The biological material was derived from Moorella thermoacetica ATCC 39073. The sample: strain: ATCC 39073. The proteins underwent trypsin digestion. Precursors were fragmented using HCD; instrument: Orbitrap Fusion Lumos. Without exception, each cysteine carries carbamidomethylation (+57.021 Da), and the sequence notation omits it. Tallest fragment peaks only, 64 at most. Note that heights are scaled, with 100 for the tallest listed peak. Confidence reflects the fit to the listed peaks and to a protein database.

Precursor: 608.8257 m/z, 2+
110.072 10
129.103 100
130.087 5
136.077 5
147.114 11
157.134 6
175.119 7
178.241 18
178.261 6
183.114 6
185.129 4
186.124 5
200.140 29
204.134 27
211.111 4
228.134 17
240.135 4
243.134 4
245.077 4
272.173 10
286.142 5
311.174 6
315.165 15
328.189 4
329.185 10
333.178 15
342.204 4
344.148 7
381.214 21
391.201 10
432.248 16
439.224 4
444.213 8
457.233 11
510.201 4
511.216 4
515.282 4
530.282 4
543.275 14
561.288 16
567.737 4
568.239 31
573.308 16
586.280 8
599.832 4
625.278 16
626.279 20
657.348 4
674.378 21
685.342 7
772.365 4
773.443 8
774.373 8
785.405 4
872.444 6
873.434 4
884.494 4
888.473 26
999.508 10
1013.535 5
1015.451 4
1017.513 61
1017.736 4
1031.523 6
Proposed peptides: {"AKEDVIEVEGK": 0.99}
Modifications: none; Chemical formula: C52H89N13O20; Explained intensity: 64%; Backbone bonds with an ion: 10 of 10; Protein match: Translation initiation factor IF-1 (infA, Q2RFS1); Organism: Moorella thermoacetica; Neutral mass: 1215.637 Da; Stretches of unproven order: none
Fragment annotation:
y1: 147.114
y2: 204.134
y3: 333.178
y4: 432.248
y5: 561.288
y6: 674.378
y7: 773.443
y8: 888.473
y9: 1017.513
y10^2: 573.308
b2: 200.140
b3: 329.185
b4: 444.213
b5: 543.275
b7: 785.405
y1-18: 129.103
y1-17: 130.087
y2-18: 186.124
y3-18: 315.165
y6-17: 657.348
y9-18: 999.508
b2-17: 183.114
b3-18: 311.174
a5: 515.282
IE internal: 243.134
ED internal: 245.077
VEG internal: 286.142
DVI internal: 328.189
VIE internal: 342.204
EDV internal: 344.148
EDVI internal: 457.233